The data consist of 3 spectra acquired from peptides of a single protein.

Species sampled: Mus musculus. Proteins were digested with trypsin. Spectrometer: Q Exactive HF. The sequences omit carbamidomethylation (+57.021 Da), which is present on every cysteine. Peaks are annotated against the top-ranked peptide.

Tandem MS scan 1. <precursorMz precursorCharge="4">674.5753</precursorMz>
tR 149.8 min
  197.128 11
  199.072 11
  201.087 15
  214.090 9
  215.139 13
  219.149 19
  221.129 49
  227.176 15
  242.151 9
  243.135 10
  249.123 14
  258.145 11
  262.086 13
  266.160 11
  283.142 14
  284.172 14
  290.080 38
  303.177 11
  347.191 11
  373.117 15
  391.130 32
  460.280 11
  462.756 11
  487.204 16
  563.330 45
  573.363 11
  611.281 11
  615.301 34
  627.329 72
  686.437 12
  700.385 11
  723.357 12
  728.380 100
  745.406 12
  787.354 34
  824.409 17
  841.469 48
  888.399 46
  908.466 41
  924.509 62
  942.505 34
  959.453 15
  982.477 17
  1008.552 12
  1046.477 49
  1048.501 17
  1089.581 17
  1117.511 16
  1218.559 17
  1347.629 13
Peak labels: 284.172 -> y(2), 627.329 -> y(5), 787.354 -> y(6), 888.399 -> y(7), 959.453 -> y(8), 1046.477 -> y(9), 1117.511 -> y(10), 1218.559 -> y(11), 615.301 -> b(5), 728.380 -> b(6), 841.469 -> b(7), 942.505 -> b(8), 1089.581 -> b(9), 266.160 -> y(2)-H2O, 563.330 -> y(5)-CH4SO, 723.357 -> y(6)-CH4SO, 824.409 -> y(7)-CH4SO, 982.477 -> y(9)-CH4SO, 924.509 -> b(8)-H2O, 462.756 -> b(8)-H2O^2, 700.385 -> a(6), 197.128 -> internal IT-H2O, 215.139 -> internal IT, 221.129 -> internal TF-CO, 227.176 -> internal LI, 243.135 -> internal IE, 249.123 -> internal TF, 262.086 -> internal TC, 290.080 -> internal CE, 373.117 -> internal CET-H2O, 391.130 -> internal CET, 487.204 -> internal IEDE
Assignment: KIEDELITFVCETASATCPM(+15.99)VHK
Estimated confidence: 99%

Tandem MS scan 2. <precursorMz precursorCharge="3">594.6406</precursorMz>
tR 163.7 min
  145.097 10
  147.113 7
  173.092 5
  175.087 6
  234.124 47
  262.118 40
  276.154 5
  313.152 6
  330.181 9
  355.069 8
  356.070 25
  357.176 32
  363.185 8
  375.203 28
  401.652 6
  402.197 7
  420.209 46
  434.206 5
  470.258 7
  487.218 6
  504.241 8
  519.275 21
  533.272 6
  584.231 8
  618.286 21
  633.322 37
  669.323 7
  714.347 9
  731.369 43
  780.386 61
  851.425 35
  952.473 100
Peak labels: 147.113 -> y(1), 276.154 -> y(2), 363.185 -> y(3), 420.209 -> y(4), 519.275 -> y(5), 633.322 -> y(6), 780.386 -> y(7), 851.425 -> y(8), 952.473 -> y(9), 262.118 -> b(2), 375.203 -> b(3), 504.241 -> b(4), 618.286 -> b(5), 731.369 -> b(6), 173.092 -> y(3)-H2O^2, 402.197 -> y(4)-H2O, 487.218 -> b(4)-NH3, 714.347 -> b(6)-NH3, 234.124 -> a(2), 357.176 -> internal LEN, 470.258 -> internal LENL
Assignment: NFLENLVTAFNVGSEK
Estimated confidence: 99%

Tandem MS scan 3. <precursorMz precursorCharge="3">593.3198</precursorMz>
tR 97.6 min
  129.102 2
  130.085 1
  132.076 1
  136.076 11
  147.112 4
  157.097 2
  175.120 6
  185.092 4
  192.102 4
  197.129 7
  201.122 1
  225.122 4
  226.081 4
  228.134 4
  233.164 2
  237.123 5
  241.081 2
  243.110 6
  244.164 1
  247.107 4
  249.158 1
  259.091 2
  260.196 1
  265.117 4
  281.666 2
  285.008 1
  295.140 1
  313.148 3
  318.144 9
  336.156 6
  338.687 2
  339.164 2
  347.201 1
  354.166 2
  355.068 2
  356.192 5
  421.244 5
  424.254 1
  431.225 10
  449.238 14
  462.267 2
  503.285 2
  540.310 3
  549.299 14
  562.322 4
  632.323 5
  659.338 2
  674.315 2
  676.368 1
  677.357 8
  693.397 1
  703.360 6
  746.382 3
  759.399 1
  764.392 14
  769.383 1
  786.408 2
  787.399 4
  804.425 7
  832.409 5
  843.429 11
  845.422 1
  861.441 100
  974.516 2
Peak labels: 175.120 -> y(1), 462.267 -> y(4), 549.299 -> y(5), 677.357 -> y(6), 764.392 -> y(7), 861.441 -> y(8), 431.225 -> y(8)^2, 974.516 -> y(9), 265.117 -> b(2), 336.156 -> b(3), 449.238 -> b(4), 562.322 -> b(5), 676.368 -> b(6), 804.425 -> b(7), 746.382 -> y(7)-H2O, 843.429 -> y(8)-H2O, 247.107 -> b(2)-H2O, 318.144 -> b(3)-H2O, 659.338 -> b(6)-NH3, 786.408 -> b(7)-H2O, 787.399 -> b(7)-NH3, 237.123 -> a(2), 421.244 -> a(4), 157.097 -> internal PS-CO, 185.092 -> internal PS, 201.122 -> internal SI, 228.134 -> internal LN, 243.110 -> internal NQ, 295.140 -> internal PSQ-H2O, 313.148 -> internal PSQ, 356.192 -> internal LNQ, 136.076 -> Imm-Y
Assignment: YTAILNQIPSQSSSIR
Estimated confidence: 99%

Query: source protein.
Collagen alpha-1(XIV) chain (Col14a1, Q80X19).